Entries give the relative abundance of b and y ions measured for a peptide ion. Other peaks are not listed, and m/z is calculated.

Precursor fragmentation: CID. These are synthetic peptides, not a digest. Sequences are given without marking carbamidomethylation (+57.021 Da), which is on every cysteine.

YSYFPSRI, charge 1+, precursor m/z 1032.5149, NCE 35
BEGIN PEAKS
375.235 (10) "y3",
414.166 (40) "b3",
472.288 (190) "y4",
561.234 (50) "b4",
619.356 (120) "y5",
658.287 (20) "b5",
745.319 (20) "b6",
782.420 (140) "y6",
869.452 (60) "y7",
901.420 (1000) "b7"
END PEAKS

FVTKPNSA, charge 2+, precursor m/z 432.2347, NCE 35
BEGIN PEAKS
247.144 (370) "b2",
348.192 (30) "b3",
388.183 (90) "y4",
516.278 (50) "y5",
617.325 (1000) "y6",
687.382 (20) "b6",
716.394 (20) "y7"
END PEAKS

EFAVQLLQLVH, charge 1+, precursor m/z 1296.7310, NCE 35
BEGIN PEAKS
447.224 (10) "b4",
496.288 (70) "y4",
575.282 (10) "b5",
609.372 (80) "y5",
688.366 (180) "b6",
722.456 (60) "y6",
801.451 (320) "b7",
850.515 (70) "y7",
929.509 (330) "b8",
949.583 (70) "y8",
1020.620 (60) "y9",
1042.593 (1000) "b9",
1141.662 (730) "b10",
1167.688 (60) "y10"
END PEAKS

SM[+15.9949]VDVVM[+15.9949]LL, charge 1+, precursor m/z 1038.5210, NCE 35
BEGIN PEAKS
392.221 (30) "y3",
449.170 (40) "b4",
491.290 (70) "y4",
548.238 (100) "b5",
590.358 (20) "y5",
647.307 (220) "b6",
705.385 (30) "y6",
794.342 (280) "b7",
804.454 (50) "y7",
907.426 (1000) "b8"
END PEAKS

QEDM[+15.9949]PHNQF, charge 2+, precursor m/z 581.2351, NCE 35
BEGIN PEAKS
258.108 (32) "b2",
294.145 (32) "y2",
373.135 (65) "b3",
408.188 (65) "y3",
434.666 (65) "b7 2+",
452.685 (97) "y7 2+",
498.696 (194) "b8 2+",
520.171 (129) "b4",
642.299 (1000) "y5",
754.282 (65) "b6",
789.335 (97) "y6",
868.325 (65) "b7",
904.362 (129) "y7"
END PEAKS

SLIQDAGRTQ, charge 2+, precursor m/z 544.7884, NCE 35
BEGIN PEAKS
201.123 (235) "b2",
248.124 (118) "y2",
314.207 (294) "b3",
388.188 (118) "y7 2+",
404.225 (118) "y3",
421.230 (177) "b8 2+",
442.266 (235) "b4",
444.730 (1000) "y8 2+",
461.247 (471) "y4",
471.754 (412) "b9 2+",
532.284 (294) "y5",
557.293 (177) "b5",
628.330 (235) "b6",
647.311 (588) "y6",
685.352 (118) "b7",
775.369 (706) "y7",
841.453 (471) "b8",
888.453 (235) "y8",
942.500 (412) "b9"
END PEAKS

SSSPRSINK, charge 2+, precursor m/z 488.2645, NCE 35
BEGIN PEAKS
147.113 (169) "y1",
175.071 (68) "b2",
261.156 (153) "y2",
262.103 (17) "b3",
357.716 (407) "y6 2+",
359.156 (34) "b4",
374.240 (169) "y3",
401.233 (1000) "y7 2+",
415.212 (17) "b8 2+",
444.749 (237) "y8 2+",
461.272 (119) "y4",
515.257 (68) "b5",
602.289 (85) "b6",
617.373 (34) "y5",
714.426 (475) "y6",
715.373 (559) "b7",
801.458 (254) "y7",
829.416 (712) "b8"
END PEAKS

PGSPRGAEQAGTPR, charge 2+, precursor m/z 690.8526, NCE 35
BEGIN PEAKS
242.114 (48) "b3",
272.172 (238) "y2",
373.219 (48) "y3",
430.241 (143) "y4",
440.717 (95) "b9 2+",
495.267 (286) "b5",
501.278 (190) "y5",
504.746 (48) "b11 2+",
552.289 (95) "b6",
570.299 (476) "y11 2+",
613.815 (238) "y12 2+",
623.326 (95) "b7",
629.337 (1000) "y6",
642.326 (190) "y13 2+",
752.369 (905) "b8",
758.379 (95) "y7",
829.416 (143) "y8",
880.427 (143) "b9",
886.438 (857) "y9",
951.464 (190) "b10",
1008.486 (190) "b11",
1109.533 (381) "b12",
1206.586 (95) "b13"
END PEAKS

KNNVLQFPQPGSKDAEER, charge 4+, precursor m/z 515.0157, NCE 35
BEGIN PEAKS
175.119 (10) "y1",
285.174 (80) "b5 2+",
330.161 (20) "y9 3+",
349.203 (120) "b6 2+",
357.188 (10) "b3",
405.198 (340) "y11 3+",
422.737 (220) "b7 2+",
454.221 (110) "y12 3+",
456.257 (150) "b4",
471.264 (20) "b8 2+",
480.265 (10) "b13 3+",
494.738 (100) "y9 2+",
496.907 (140) "y13 3+",
504.241 (40) "y4",
535.293 (40) "b9 2+",
558.768 (20) "y10 2+",
567.625 (10) "y15 3+",
569.341 (90) "b5",
605.639 (10) "y16 3+",
607.294 (1000) "y11 2+",
628.315 (10) "b17 3+",
643.654 (30) "y17 3+",
680.828 (460) "y12 2+",
697.399 (120) "b6",
744.857 (290) "y13 2+",
844.468 (60) "b7"
END PEAKS

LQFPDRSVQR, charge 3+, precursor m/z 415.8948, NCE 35
BEGIN PEAKS
242.150 (130) "b2",
323.193 (20) "y5 2+",
380.707 (20) "y6 2+",
389.218 (30) "b3",
429.233 (170) "y7 2+",
502.767 (1000) "y8 2+",
566.797 (60) "y9 2+"
END PEAKS

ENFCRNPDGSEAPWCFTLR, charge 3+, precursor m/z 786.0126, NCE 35
BEGIN PEAKS
288.203 (20) "y2",
389.251 (80) "y3",
391.161 (20) "b3",
411.172 (20) "b6 2+",
441.718 (20) "y6 2+",
459.698 (20) "b7 2+",
490.245 (500) "y7 2+",
517.211 (40) "b8 2+",
525.763 (220) "y8 2+",
536.319 (90) "y4",
545.722 (20) "b9 2+",
589.238 (50) "b10 2+",
590.284 (40) "y9 2+",
633.800 (20) "y10 2+",
653.759 (220) "b11 2+",
662.311 (50) "y11 2+",
689.278 (620) "b12 2+",
696.350 (180) "y5",
707.293 (20) "b5",
719.825 (60) "y12 2+",
737.804 (50) "b13 2+",
768.351 (250) "y13 2+",
821.336 (50) "b6",
825.372 (20) "y14 2+",
882.429 (100) "y6",
903.423 (30) "y15 2+",
910.859 (60) "b15 2+",
918.389 (50) "b7",
979.482 (1000) "y7",
984.394 (290) "b16 2+",
1033.416 (20) "b8",
1034.917 (60) "b17 2+",
1050.519 (170) "y8",
1056.973 (30) "y17 2+",
1090.437 (50) "b9",
1091.459 (50) "b18 2+",
1177.469 (30) "b10",
1179.562 (30) "y9",
1306.512 (60) "b11",
1323.615 (40) "y11",
1377.549 (140) "b12"
END PEAKS